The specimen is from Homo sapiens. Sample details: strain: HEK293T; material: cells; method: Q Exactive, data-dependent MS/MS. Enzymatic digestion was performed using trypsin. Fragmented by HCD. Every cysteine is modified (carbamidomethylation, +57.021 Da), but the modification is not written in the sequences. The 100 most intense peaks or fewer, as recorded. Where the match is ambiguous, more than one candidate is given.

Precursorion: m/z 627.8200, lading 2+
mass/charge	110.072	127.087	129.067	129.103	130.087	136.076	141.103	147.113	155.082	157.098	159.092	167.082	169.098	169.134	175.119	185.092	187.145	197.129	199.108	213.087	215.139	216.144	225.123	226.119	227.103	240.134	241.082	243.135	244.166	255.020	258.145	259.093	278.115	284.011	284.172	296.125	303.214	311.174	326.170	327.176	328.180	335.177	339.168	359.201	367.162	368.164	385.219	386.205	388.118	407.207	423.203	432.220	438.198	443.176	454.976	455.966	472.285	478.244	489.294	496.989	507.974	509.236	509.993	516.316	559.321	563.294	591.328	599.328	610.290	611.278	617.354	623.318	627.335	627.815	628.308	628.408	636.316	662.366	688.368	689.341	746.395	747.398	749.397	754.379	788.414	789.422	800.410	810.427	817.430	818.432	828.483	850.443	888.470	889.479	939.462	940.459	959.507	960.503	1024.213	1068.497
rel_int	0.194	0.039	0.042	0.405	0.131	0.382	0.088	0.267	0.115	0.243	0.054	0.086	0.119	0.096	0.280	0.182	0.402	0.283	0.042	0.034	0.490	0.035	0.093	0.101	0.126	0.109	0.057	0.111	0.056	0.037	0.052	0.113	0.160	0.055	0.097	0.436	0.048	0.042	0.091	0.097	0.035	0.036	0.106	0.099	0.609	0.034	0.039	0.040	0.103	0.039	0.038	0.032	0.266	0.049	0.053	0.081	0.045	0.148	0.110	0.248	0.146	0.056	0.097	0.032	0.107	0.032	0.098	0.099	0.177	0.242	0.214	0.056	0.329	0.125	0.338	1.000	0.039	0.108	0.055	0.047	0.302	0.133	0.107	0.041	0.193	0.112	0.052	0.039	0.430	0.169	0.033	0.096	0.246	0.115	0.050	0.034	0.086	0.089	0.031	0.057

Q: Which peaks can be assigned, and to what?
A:
129.103	y1-18
130.087	y1-17
147.113	y1
159.092	imm. W
240.134	int(PAA)
278.115	b3-18
296.125	b3
303.214	y2
311.174	int(PAAA)
339.168	a4
367.162	b4
368.164	b4 isotope
438.198	b5
489.294	y3
509.236	b6
563.294	y10-18^2
617.354	y4
627.815	parent^2
746.395	y5
747.398	y5 isotope
800.410	y6-17
817.430	y6
818.432	y6 isotope
888.470	y7
889.479	y7 isotope
959.507	y8
960.503	y8 isotope

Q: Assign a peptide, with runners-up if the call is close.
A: (pyro)-QSPAAAEQWRK
Probability: 0.90
Alternative assignments: none close
Probably co-isolated: SPEEMYIQQK, charge 2, m/z 626.80; its peaks: b2 185.092, b4 443.176, y4 516.316, y7 939.462, y8 1068.497